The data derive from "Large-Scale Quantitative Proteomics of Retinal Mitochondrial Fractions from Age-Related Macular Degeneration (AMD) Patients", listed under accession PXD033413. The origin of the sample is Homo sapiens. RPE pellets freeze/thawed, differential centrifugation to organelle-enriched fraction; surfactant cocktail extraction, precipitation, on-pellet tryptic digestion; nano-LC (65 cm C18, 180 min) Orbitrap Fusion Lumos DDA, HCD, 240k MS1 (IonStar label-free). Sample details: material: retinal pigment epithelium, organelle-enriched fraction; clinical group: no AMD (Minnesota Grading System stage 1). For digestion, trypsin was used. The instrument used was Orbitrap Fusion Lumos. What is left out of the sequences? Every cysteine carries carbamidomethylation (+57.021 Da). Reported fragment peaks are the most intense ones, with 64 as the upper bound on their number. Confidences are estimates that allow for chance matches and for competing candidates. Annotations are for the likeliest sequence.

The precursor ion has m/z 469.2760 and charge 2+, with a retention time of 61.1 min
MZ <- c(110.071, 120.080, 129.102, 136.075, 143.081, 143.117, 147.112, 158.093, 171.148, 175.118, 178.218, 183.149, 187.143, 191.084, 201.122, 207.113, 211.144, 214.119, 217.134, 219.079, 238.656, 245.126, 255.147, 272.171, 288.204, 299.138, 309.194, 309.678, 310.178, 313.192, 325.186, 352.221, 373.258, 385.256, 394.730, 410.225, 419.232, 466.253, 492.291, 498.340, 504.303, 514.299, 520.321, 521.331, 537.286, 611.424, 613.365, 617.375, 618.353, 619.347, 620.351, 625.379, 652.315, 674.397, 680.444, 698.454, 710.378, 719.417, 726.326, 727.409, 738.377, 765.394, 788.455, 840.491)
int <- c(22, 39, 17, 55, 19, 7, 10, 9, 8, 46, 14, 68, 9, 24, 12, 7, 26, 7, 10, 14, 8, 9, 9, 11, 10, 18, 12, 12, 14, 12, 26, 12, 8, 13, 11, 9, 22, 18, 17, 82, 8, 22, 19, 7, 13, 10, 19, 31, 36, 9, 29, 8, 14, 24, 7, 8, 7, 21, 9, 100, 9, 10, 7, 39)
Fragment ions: y6 at 727.409 | a2 at 183.149 | y1 at 175.118 | y7 at 840.491 | b3 at 325.186 | b2 at 211.144 | y4 at 514.299 | y5 at 613.365 | y3 at 385.256 | y2 at 272.171 | y2-NH3 at 255.147 | y1-NH3 at 158.093 | y6-NH3 at 710.378
First choice: PLNVELPR (0.99)
Modified residues: none
Molecular formula: C42H72N12O12
Calculated mass: 936.5393 Da
Mass error: -1.9 ppm
Explained intensity: 32%
Backbone bonds with an ion: 7 of 7
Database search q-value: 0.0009
Protein match: Protein-serine O-palmitoleoyltransferase porcupine (PORCN, Q9H237)
Protein's organism: Homo sapiens
Precursor neutral mass: 936.537 Da
Order taken from the database: none